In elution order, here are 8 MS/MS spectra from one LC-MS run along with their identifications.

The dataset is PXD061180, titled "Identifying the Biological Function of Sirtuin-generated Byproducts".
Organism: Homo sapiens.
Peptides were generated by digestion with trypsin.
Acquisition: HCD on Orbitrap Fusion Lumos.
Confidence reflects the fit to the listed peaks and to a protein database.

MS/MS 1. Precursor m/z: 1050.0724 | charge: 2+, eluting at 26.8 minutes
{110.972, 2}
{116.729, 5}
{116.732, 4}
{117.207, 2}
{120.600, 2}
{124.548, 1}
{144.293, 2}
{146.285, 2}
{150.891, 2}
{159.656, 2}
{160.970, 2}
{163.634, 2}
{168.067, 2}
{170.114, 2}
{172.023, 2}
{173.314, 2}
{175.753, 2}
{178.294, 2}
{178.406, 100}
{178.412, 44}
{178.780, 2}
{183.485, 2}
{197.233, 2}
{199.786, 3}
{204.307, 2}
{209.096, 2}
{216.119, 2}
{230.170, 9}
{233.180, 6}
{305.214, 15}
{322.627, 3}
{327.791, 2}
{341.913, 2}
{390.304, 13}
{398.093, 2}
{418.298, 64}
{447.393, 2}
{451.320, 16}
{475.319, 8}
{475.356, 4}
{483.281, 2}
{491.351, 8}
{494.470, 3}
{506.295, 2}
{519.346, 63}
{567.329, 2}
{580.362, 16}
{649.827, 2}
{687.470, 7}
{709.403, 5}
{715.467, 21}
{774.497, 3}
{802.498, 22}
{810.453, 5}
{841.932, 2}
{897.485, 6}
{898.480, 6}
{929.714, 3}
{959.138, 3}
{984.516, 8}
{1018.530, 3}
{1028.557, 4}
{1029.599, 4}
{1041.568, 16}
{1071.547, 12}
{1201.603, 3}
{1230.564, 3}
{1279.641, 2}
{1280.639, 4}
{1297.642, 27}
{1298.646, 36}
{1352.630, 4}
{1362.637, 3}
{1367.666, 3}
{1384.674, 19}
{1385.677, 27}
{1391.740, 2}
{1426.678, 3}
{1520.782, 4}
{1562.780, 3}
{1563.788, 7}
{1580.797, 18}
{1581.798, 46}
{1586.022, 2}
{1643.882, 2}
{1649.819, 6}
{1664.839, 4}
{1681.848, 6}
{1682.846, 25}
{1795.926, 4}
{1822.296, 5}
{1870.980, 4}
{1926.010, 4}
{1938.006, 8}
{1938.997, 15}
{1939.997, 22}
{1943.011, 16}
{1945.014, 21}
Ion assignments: 451.32: y(1) +K(tmtpro) | 580.36: y(2) +E | 709.40: y(3) +E | 810.45: y(4) +T | 897.49: y(5) +S | 984.52: y(6) +S | 1071.55: y(7) +S | 1297.64: y(9) +PE | 1384.67: y(10) +S | 1580.80: y(12) +PV | 1681.85: y(13) +T | 418.30: b(1) +(tmtpro)-L | 519.35: b(2) +T | 715.47: b(4) +PV | 802.50: b(5) +S | 1279.64: y(9)-H2O | 1562.78: y(12)-H2O | 390.30: a(1) | 491.35: a(2) | 687.47: a(4) | 1041.57: precursor-NH3^2 | 305.21: cleaved tag | 1280.64: y(9)-H2O M+1 | 1298.65: y(9) M+1 | 1385.68: y(10) M+1
Matches: {"(tmtpro)-LTPVSPESSSTEEK(tmtpro)": "99%"}
Molecular formula: C78[13C]14H153N17[15N]4O33 | Precursor error: +0.6 ppm

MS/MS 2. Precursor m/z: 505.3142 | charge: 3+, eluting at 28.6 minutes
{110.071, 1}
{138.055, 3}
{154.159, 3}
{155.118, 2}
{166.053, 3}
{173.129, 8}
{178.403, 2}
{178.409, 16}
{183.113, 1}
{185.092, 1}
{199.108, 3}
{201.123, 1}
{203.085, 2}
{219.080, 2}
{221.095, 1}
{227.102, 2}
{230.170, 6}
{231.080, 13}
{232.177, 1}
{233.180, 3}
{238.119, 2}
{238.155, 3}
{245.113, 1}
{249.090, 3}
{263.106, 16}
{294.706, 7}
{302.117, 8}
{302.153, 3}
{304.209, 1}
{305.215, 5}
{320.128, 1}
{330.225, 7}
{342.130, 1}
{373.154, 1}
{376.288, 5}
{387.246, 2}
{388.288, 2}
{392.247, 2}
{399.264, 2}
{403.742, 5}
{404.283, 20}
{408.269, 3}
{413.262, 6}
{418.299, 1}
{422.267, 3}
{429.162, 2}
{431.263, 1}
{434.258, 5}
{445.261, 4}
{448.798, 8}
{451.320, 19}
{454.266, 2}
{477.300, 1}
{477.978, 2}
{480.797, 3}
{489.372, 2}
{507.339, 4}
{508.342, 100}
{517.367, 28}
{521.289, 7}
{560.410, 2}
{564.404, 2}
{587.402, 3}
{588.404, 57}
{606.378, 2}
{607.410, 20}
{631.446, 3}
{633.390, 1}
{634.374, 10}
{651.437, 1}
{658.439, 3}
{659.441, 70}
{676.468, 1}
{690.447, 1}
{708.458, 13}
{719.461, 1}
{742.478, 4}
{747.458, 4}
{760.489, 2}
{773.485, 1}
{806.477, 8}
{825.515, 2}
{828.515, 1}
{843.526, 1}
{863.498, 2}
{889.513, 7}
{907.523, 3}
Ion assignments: 451.32: y(1) +K(tmtpro) | 508.34: y(2) +G | 607.41: y(3) +V | 304.21: y(3)^2 | 708.46: y(4) +T | 404.28: b(1) +(tmtpro)-V | 517.37: b(2) +I | 588.40: b(3) +A | 659.44: b(4) +A | 806.48: b(5) +M(ox) | 907.52: b(6) +T | 690.45: y(4)-H2O | 742.48: b(5)-CH4SO | 843.53: b(6)-CH4SO | 889.51: b(6)-H2O | 376.29: a(1) | 489.37: a(2) | 560.41: a(3) | 631.45: a(4) | 173.13: internal TV-CO | 183.11: internal TV-H2O | 201.12: internal TV | 219.08: internal AM(ox) | 221.10: internal M(ox)T-CO | 231.08: internal M(ox)T-H2O | 249.09: internal M(ox)T | 302.12: internal AM(ox)T-H2O | 320.13: internal AM(ox)T | 305.22: cleaved tag
Matches: {"(tmtpro)-VIAAM(ox)TVGK(tmtpro)": "99%"}
Molecular formula: C55[13C]14H122N12[15N]4O18S | Precursor error: +0.9 ppm

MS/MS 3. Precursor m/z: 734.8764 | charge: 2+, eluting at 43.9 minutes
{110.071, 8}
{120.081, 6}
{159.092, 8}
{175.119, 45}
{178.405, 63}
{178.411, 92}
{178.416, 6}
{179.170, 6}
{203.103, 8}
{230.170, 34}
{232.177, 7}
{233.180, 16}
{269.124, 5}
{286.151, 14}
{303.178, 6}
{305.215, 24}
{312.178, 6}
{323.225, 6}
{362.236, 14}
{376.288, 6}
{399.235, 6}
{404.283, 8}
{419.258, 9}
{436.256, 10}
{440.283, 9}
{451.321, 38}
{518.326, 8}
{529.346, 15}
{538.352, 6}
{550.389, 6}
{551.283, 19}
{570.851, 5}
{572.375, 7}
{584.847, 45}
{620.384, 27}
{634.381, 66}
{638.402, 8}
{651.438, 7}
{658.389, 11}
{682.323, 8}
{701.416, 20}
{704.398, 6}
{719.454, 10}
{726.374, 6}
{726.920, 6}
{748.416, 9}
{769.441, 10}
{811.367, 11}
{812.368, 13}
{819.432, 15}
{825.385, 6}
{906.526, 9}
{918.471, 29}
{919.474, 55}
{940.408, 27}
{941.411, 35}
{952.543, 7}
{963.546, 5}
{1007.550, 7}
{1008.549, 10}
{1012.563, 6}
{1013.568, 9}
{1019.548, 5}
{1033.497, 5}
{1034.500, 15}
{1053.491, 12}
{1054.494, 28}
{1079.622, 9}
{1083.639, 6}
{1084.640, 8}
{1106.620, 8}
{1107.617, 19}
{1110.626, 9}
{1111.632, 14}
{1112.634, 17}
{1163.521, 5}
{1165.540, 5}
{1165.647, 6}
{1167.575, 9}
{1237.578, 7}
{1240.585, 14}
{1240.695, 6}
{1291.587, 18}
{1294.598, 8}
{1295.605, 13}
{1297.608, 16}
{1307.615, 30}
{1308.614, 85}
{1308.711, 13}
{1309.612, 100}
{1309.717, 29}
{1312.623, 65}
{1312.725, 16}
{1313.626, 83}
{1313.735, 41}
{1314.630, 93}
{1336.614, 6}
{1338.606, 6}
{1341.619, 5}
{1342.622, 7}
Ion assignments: 175.12: y(1) +R | 303.18: y(2) +Q | 529.35: y(4) +II | 658.39: y(5) +E | 918.47: y(7) +ME | 1033.50: y(8) +D | 436.26: b(1) +(tmtpro)-M | 551.28: b(2) +D | 682.32: b(3) +M | 811.37: b(4) +E | 940.41: b(5) +E | 1053.49: b(6) +I | 286.15: y(2)-NH3 | 399.24: y(3)-NH3 | 305.22: cleaved tag
Matches: {"(tmtpro)-MDMEEIIQR": "90%"}
Molecular formula: C55[13C]7H106N14[15N]2O20S2 | Precursor error: -0.3 ppm

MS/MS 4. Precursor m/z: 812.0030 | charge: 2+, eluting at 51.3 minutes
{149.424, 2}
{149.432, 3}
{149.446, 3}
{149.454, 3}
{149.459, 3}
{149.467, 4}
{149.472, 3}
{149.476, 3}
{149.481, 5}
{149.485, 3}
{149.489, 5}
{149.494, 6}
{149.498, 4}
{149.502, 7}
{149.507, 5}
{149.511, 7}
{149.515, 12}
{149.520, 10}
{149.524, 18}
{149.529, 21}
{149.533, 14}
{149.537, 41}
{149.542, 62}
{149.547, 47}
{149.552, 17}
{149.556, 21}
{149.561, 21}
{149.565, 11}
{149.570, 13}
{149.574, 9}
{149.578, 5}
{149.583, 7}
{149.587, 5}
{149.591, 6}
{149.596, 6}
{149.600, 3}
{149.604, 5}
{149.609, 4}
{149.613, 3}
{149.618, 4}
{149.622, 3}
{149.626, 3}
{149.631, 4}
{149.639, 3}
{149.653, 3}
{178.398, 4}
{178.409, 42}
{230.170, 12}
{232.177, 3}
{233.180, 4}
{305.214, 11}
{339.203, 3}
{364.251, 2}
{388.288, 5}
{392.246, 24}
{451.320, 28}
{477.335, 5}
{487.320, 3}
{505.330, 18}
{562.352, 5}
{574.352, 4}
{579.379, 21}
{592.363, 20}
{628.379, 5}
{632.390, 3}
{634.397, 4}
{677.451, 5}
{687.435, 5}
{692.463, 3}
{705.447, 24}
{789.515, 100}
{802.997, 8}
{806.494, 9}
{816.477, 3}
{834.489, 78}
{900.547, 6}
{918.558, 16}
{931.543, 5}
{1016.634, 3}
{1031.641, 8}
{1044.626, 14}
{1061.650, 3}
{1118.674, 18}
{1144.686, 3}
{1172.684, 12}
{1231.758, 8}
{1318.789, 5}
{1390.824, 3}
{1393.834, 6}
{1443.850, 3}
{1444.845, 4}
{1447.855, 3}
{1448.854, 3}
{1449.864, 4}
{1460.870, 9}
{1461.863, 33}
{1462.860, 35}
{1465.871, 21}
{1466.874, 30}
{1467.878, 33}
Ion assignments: 451.32: y(1) +K(tmtpro) | 579.38: y(2) +Q | 692.46: y(3) +L | 789.52: y(4) +P | 918.56: y(5) +E | 1031.64: y(6) +L | 1118.67: y(7) +S | 1231.76: y(8) +I | 392.25: b(1) +(tmtpro)-S | 505.33: b(2) +I | 592.36: b(3) +S | 705.45: b(4) +L | 834.49: b(5) +E | 931.54: b(6) +P | 1044.63: b(7) +L | 1172.68: b(8) +Q | 562.35: y(2)-NH3 | 900.55: y(5)-H2O | 487.32: b(2)-H2O | 574.35: b(3)-H2O | 687.44: b(4)-H2O | 816.48: b(5)-H2O | 364.25: a(1) | 477.34: a(2) | 677.45: a(4) | 806.49: a(5) | 1016.63: a(7) | 1144.69: a(8) | 803.00: precursor-H2O^2 | 339.20: internal PLQ | 305.21: cleaved tag
Matches: {"(tmtpro)-SISLEPLQK(tmtpro)": "99%"}
Molecular formula: C61[13C]14H129N13[15N]4O21 | Precursor error: +0.9 ppm

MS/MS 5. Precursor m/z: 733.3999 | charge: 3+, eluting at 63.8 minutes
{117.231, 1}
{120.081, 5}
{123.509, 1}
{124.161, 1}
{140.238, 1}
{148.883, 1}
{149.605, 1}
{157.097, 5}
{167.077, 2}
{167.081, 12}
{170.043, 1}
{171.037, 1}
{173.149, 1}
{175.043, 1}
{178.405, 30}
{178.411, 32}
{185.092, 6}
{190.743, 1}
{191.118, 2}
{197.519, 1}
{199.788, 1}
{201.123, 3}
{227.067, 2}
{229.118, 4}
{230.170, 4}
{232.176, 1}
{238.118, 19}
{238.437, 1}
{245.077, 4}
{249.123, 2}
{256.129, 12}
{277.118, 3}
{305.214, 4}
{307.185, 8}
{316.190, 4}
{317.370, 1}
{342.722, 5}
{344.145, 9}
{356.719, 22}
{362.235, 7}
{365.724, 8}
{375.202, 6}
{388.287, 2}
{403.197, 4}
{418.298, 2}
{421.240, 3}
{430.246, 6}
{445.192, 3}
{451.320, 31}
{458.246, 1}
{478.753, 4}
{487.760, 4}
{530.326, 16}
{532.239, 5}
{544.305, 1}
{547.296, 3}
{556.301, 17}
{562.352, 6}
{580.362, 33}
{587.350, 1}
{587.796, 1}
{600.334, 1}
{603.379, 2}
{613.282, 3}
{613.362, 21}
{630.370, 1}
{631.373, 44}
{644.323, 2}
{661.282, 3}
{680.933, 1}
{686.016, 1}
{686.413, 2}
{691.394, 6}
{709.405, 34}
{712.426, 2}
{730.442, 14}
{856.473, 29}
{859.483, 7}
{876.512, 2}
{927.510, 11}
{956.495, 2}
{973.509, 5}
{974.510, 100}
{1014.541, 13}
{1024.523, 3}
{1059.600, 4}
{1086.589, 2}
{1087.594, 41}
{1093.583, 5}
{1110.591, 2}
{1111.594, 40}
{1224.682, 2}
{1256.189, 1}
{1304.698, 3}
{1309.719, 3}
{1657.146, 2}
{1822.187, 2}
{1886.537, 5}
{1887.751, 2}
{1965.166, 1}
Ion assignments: 451.32: y(1) +K(tmtpro) | 580.36: y(2) +E | 709.41: y(3) +E | 856.47: y(4) +F | 927.51: y(5) +A | 1014.54: y(6) +S | 1111.59: y(7) +P | 556.30: y(7)^2 | 1224.68: y(8) +L | 362.24: b(1) +(tmtpro)-G | 530.33: b(3) +PA | 631.37: b(4) +T | 730.44: b(5) +V | 859.48: b(6) +E | 974.51: b(7) +D | 1087.59: b(8) +L | 562.35: y(2)-H2O | 691.39: y(3)-H2O | 1093.58: y(7)-H2O | 547.30: y(7)-H2O^2 | 613.36: b(4)-H2O | 712.43: b(5)-H2O | 956.50: b(7)-H2O | 603.38: a(4) | 1059.60: a(8) | 157.10: internal PS-CO | 167.08: internal PS-H2O | 185.09: internal PS | 201.12: internal TV | 227.07: internal ED-H2O | 229.12: internal VE | 238.12: internal PSA-H2O | 245.08: internal ED | 249.12: internal FE-CO | 256.13: internal PSA | 277.12: internal FE | 344.15: internal VED | 403.20: internal PSAF | 445.19: internal TVED | 532.24: internal PSAFE | 613.28: internal PATVED | 661.28: internal PSAFEE | 120.08: imm(F) | 305.21: cleaved tag
Matches: {"(tmtpro)-GPATVEDLPSAFEEK(tmtpro)": "99%"}
Molecular formula: C86[13C]14H158N18[15N]4O32 | Precursor error: +0.7 ppm

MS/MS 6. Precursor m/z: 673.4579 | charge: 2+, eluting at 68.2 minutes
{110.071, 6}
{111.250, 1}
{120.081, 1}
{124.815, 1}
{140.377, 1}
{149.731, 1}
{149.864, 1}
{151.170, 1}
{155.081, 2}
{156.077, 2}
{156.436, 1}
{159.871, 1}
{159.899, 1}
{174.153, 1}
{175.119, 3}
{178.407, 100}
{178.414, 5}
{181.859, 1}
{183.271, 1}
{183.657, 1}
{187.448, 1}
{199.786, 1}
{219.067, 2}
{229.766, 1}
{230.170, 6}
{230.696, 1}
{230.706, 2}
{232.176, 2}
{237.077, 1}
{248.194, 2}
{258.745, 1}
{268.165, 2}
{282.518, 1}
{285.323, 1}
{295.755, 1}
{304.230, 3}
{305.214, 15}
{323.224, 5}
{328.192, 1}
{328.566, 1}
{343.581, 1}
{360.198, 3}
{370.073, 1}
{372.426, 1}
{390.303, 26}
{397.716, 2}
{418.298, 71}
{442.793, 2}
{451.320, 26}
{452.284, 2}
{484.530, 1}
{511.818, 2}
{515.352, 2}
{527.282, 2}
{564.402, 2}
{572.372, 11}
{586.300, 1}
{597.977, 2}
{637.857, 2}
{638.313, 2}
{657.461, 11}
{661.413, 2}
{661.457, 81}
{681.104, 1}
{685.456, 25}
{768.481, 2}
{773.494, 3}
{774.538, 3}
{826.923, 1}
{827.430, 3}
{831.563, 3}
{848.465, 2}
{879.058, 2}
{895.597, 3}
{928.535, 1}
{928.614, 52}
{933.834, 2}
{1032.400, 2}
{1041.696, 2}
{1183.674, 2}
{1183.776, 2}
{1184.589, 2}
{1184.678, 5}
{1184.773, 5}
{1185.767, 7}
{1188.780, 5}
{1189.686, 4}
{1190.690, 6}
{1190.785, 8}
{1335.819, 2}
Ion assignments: 451.32: y(1) +K(tmtpro) | 564.40: y(2) +I | 661.46: y(3) +P | 774.54: y(4) +I | 831.56: y(5) +G | 928.61: y(6) +P | 418.30: b(1) +(tmtpro)-L | 515.35: b(2) +P | 572.37: b(3) +G | 685.46: b(4) +I | 895.60: b(6) +PI | 390.30: a(1) | 657.46: a(4) | 155.08: internal PG | 268.17: internal PGI | 305.21: cleaved tag
Matches: {"(tmtpro)-LPGIPIK(tmtpro)": "95%"}
Molecular formula: C52[13C]14H114N10[15N]4O14 | Precursor error: +1.7 ppm

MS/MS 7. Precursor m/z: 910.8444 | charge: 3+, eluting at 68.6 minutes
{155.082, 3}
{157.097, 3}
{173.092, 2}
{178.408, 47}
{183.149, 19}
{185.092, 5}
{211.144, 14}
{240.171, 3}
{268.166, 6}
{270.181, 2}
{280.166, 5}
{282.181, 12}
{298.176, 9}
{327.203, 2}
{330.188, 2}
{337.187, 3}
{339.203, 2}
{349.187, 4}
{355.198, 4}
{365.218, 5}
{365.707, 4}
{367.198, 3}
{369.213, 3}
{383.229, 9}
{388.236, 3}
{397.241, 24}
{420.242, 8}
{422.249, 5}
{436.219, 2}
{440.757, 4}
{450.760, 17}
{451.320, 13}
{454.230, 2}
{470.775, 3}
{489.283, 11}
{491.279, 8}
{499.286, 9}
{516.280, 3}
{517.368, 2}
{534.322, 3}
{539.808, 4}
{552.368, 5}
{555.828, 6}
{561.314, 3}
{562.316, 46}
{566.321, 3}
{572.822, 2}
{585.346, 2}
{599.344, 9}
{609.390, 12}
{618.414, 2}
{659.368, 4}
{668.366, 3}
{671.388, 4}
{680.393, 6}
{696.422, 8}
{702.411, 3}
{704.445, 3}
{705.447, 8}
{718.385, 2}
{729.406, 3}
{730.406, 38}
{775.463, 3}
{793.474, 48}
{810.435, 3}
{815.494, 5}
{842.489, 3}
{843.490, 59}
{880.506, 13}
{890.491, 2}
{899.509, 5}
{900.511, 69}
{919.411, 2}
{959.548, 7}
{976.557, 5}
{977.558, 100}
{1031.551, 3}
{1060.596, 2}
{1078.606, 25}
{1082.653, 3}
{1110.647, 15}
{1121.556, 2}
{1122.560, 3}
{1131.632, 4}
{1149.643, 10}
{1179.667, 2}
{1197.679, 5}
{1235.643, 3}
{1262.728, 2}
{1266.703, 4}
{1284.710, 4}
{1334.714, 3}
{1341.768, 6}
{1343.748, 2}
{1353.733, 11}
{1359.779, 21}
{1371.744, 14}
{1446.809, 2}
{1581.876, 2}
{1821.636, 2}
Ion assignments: 451.32: y(1) +K(tmtpro) | 552.37: y(2) +T | 609.39: y(3) +G | 696.42: y(4) +S | 793.47: y(5) +P | 397.24: y(5)^2 | 880.51: y(6) +S | 440.76: y(6)^2 | 977.56: y(7) +P | 489.28: y(7)^2 | 1078.61: y(8) +T | 539.81: y(8)^2 | 1149.64: y(9) +A | 1262.73: y(10) +L | 1359.78: y(11) +P | 680.39: y(11)^2 | 1446.81: y(12) +S | 420.24: b(1) +(tmtpro)-D | 491.28: b(2) +A | 562.32: b(3) +A | 659.37: b(4) +P | 730.41: b(5) +A | 843.49: b(6) +L | 900.51: b(7) +G | 1110.65: b(9) +PL | 1197.68: b(10) +S | 1284.71: b(11) +S | 1371.74: b(12) +S | 1581.88: b(14) +PL | 775.46: y(5)-H2O | 388.24: y(5)-H2O^2 | 959.55: y(7)-H2O | 1060.60: y(8)-H2O | 1131.63: y(9)-H2O | 566.32: y(9)-H2O^2 | 1341.77: y(11)-H2O | 671.39: y(11)-H2O^2 | 1179.67: b(10)-H2O | 1266.70: b(11)-H2O | 1353.73: b(12)-H2O | 534.32: a(3) | 702.41: a(5) | 815.49: a(6) | 1082.65: a(9) | 1343.75: a(12) | 155.08: internal GP | 157.10: internal SP-CO | 173.09: internal AT | 183.15: internal PL-CO | 185.09: internal SP | 211.14: internal PL | 268.17: internal LGP | 280.17: internal PLS-H2O | 282.18: internal PAL | 298.18: internal PLS | 339.20: internal PALG | 355.20: internal GPLS | 369.21: internal SPLA | 383.23: internal PLAT
Matches: {"(tmtpro)-DAAPALGPLSSSPLATPSPSGTK(tmtpro)": "99%"}
Molecular formula: C108[13C]14H202N26[15N]4O39 | Precursor error: +0.6 ppm

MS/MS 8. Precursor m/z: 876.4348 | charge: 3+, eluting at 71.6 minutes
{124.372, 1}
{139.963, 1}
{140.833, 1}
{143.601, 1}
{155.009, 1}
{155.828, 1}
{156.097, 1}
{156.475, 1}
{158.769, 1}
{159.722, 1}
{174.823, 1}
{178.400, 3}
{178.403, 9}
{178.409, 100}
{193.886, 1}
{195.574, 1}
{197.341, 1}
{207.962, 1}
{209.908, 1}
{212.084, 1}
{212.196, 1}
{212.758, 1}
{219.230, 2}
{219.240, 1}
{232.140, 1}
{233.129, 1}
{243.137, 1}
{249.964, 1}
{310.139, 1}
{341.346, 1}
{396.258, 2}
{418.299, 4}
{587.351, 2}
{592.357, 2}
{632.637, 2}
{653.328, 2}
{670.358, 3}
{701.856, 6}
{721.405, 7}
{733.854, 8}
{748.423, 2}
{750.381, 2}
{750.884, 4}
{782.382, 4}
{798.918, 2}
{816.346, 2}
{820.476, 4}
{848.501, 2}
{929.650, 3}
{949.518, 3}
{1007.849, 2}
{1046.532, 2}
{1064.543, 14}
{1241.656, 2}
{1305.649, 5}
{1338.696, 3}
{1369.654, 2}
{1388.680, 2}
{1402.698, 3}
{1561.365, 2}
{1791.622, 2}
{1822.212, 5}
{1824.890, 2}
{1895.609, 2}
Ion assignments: 232.14: y(2) +GR | 587.35: y(5) +ELL | 1369.65: y(11) | 733.85: y(12)^2 +P | 782.38: y(13)^2 +P | 418.30: b(1) +(tmtpro)-L | 592.36: b(3) +SS | 721.41: b(4) +E | 820.48: b(5) +V | 949.52: b(6) +E | 1064.54: b(7) +D | 1305.65: y(11)-CH4SO | 1402.70: y(12)-CH4SO | 701.86: y(12)-CH4SO^2 | 750.38: y(13)-CH4SO^2 | 1046.53: b(7)-H2O | 310.14: internal DPP | 750.88: y(13)-CH4SO^2 M+1
Matches: {"(tmtpro)-LSSEVEDPPPYLM(ox)M(ox)DELLGR": "99%"}
Molecular formula: C108[13C]7H184N24[15N]2O39S2 | Precursor error: -0.2 ppm